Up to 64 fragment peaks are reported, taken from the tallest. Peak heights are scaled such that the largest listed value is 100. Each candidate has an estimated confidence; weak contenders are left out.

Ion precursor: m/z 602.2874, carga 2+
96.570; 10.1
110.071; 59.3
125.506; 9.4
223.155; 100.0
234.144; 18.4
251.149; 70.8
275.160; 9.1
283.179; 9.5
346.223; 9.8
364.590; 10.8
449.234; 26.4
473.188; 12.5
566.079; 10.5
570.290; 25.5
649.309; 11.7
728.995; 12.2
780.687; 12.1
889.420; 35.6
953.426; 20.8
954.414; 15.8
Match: HILEM(ox)DSQSK (90%)
PTMs: oxidation on M5; Mass error: +0.1 ppm; Share of listed intensity explained: 75%; Protein: prolyl oligopeptidase (SAMN05444388_102614, A0A1M5JMP6); Residues: 624-633; Organism: Flavobacterium johnsoniae
Assigned peaks:
96.570; 10.1 [?]
110.071; 59.3 [Imm-H]
125.506; 9.4 [?]
223.155; 100.0 [a2]
234.144; 18.4 [y2]
251.149; 70.8 [b2]
275.160; 9.1 [?]
283.179; 9.5 [?]
346.223; 9.8 [b3-18]
364.590; 10.8 [?]
449.234; 26.4 [y4]
473.188; 12.5 [?]
566.079; 10.5 [?]
570.290; 25.5 [precursor-64^2]
649.309; 11.7 [?]
728.995; 12.2 [?]
780.687; 12.1 [?]
889.420; 35.6 [y8-64]
953.426; 20.8 [y8]
954.414; 15.8 [?]

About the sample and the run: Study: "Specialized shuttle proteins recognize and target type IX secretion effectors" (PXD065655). Sampled organism(s): Flavobacterium johnsoniae. Sample conditions: strain: CJ1827 (streptomycin-resistant derivative of ATCC 17061); material: cell lysate; medium: Casitone Yeast Extract (CYE); extract: anti-GFP co-immunoprecipitation after DSSO cross-linking. Protein cleavage by trypsin. Measurements were performed with Q Exactive Plus as the instrument. Processing: isotope clusters collapsed and converted to charge 1; other peaks left as measured.